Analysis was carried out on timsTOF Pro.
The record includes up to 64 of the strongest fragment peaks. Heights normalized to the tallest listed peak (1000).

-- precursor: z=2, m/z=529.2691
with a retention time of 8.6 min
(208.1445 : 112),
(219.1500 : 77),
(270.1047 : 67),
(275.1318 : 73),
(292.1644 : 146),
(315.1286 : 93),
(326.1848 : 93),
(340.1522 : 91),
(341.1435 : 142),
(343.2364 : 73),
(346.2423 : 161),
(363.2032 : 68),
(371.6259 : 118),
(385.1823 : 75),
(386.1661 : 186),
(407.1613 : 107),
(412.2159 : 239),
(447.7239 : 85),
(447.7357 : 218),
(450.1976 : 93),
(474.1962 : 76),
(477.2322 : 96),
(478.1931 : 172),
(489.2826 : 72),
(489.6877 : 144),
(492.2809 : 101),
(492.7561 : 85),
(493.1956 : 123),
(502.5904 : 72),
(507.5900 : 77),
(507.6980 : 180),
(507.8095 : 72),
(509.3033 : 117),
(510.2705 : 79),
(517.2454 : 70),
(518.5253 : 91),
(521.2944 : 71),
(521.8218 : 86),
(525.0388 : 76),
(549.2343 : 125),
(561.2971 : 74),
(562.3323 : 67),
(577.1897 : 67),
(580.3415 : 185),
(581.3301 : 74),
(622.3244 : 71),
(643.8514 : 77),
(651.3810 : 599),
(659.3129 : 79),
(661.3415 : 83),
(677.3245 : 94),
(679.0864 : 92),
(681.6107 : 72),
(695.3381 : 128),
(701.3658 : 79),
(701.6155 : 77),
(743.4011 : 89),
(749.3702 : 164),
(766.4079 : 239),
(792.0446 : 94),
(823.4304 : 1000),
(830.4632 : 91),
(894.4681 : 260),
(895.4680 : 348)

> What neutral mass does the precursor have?
That works out to 1056.524 Da: (m/z − 1.00728) × 2.

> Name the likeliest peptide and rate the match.
YAGDAAYKAK (99%)

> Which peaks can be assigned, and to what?
292.1644 → int. YK
315.1286 → int. AGDA
346.2423 → y3
363.2032 → int. AYK
407.1613 → b4
412.2159 → y8++
447.7357 → y9++
450.1976 → a5
478.1931 → b5
492.2809 → y4-NH3
509.3033 → y4
549.2343 → b6
580.3415 → y5
651.3810 → y6
749.3702 → y7-NH3
766.4079 → y7
823.4304 → y8
894.4681 → y9